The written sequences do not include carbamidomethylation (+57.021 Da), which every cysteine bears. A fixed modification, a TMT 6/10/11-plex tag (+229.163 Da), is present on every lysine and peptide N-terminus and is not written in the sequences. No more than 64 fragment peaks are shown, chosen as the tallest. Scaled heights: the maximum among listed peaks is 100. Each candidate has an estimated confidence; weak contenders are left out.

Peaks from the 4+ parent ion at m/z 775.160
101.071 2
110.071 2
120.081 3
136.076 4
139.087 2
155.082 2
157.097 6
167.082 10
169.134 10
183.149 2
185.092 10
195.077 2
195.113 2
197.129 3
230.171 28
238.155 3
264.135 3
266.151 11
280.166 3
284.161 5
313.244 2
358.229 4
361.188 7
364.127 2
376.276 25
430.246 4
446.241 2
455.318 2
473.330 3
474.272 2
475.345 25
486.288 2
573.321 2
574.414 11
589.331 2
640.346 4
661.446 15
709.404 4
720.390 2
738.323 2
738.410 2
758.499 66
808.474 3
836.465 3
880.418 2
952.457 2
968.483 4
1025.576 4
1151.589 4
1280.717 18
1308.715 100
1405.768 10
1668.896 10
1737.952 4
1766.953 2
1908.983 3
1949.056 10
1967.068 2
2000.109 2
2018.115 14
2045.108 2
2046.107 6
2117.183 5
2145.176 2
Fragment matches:
mz,ion
376.276,y1 +K
475.345,y2 +V
574.414,y3 +V
661.446,y4 +S
758.499,y5 +P
358.229,b1 +Q
486.288,b2 +Q
573.321,b3 +S
720.390,b4 +F
880.418,b5 +C
1308.715,b7 +AK
1405.768,b8 +P
1668.896,b11-H3PO4
1280.717,a7
157.097,internal PS-CO
167.082,internal PS-H2O
169.134,internal PV-CO
185.092,internal PS
195.113,internal PP
197.129,internal PV
266.151,internal VPS-H2O
284.161,internal VPS
364.127,internal S[Phospho]PV
455.318,internal KP
589.331,internal CAK
101.071,imm. Q
120.081,imm. F
230.171,whole tag
Putative peptide: QQSFCAKPPPS[Phospho]PLS[Phospho]PVPSVVK (0.99)
Modifications: phosphorylation on S11 and phosphorylation on S14
Explained intensity: 75%
Cleavages seen: 12 of 20
Source protein: Ras-associated and pleckstrin homology domains-containing protein 1 (RAPH1, Q70E73)
Location: 843-863
Organism: Homo sapiens
Observed mass: 3096.611 Da

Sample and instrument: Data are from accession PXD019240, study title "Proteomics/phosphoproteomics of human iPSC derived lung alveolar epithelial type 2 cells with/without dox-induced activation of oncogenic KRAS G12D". The sample is from Homo sapiens. Conditions of this sample: strain: iPSC line with NKX2-1 GFP and SFTPC tdTomato reporters; material: iPSC-derived alveolar epithelial type 2 cells; genotype: doxycycline-inducible KRAS G12D in AAVS1; extract: phosphopeptide enrichment; tmt mix: doxycycline vs vehicle. Proteolytic enzyme: trypsin. The spectra were recorded on Q Exactive HF-X. Multiply charged fragments may be listed at their singly charged m/z, since the data were charge-deconvoluted.